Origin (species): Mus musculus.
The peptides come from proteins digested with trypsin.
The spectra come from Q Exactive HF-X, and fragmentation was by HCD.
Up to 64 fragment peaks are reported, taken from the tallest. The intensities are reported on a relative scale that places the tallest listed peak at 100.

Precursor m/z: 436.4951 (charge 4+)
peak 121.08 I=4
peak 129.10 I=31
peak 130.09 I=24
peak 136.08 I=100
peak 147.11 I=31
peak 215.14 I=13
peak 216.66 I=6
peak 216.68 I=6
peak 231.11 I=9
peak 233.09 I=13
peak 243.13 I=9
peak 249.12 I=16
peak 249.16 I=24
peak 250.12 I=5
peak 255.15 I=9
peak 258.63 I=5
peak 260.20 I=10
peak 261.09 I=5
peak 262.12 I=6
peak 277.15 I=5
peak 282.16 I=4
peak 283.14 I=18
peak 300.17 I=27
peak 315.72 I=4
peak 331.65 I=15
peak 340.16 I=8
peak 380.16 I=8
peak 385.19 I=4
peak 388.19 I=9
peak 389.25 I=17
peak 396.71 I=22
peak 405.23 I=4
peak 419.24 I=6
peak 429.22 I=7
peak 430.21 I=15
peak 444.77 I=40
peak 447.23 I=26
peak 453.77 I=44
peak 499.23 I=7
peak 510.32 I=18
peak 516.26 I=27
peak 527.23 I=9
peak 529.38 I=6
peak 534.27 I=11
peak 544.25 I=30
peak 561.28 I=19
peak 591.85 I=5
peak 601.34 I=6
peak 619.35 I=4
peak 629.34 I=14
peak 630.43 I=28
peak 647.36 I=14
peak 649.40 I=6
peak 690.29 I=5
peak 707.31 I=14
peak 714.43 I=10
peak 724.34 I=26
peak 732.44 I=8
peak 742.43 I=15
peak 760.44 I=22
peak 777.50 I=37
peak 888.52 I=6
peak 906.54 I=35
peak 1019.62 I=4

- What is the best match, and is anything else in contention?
  KGNFNYIEFTRILK (99%)

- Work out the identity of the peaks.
  147.11,y1
260.20,y2
529.38,y4
630.43,y5
315.72,y5^2
777.50,y6
389.25,y6^2
906.54,y7
453.77,y7^2
1019.62,y8
510.32,y8^2
591.85,y9^2
300.17,b3
447.23,b4
561.28,b5
724.34,b6
129.10,y1-18
130.09,y1-17
888.52,y7-18
444.77,y7-18^2
282.16,b3-18
283.14,b3-17
429.22,b4-18
430.21,b4-17
544.25,b5-17
707.31,b6-17
419.24,a4
215.14,internal IE-28
231.11,internal FT-18
243.13,internal IE
249.12,internal FT
249.16,internal YI-28
262.12,internal NF
277.15,internal YI
405.23,internal FTR
136.08,immonium Y

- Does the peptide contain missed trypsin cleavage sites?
  2 missed: after K1 and R11.

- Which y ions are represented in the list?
  y1, y2, y4, y5, y6, y7, y8 and y9.

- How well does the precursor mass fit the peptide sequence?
  Error in ppm: -0.1 (calculated m/z 436.4952).